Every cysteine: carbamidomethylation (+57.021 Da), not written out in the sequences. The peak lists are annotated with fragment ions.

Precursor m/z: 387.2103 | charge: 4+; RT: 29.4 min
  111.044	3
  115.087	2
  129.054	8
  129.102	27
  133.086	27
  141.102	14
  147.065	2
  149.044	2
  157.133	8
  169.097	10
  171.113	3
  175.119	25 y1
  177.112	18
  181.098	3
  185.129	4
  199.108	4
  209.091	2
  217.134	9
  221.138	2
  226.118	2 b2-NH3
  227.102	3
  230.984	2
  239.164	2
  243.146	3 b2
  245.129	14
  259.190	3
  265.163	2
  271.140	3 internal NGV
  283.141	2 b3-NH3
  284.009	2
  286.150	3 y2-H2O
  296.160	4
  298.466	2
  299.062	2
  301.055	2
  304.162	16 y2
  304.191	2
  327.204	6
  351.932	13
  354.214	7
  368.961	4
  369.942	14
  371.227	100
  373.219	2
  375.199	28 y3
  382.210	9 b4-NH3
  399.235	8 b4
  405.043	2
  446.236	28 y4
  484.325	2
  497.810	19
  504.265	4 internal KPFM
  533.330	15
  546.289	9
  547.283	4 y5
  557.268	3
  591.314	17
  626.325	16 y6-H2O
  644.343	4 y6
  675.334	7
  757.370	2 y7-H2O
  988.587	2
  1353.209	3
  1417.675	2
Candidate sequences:
- KNGVKPFMPTAAER (confidence 99%)
Formula: C68H112N20O19S | Precursor mass error: -0.8 ppm | Protein match: Coiled-coil-helix-coiled-coil-helix domain-containing protein 7 (CHCHD7, Q9BUK0) | Order not fixed by the main ion series: K1-N2, G3-V4, K5-M8

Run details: The origin of the sample is Homo sapiens. Digestion: trypsin. These are HCD spectra.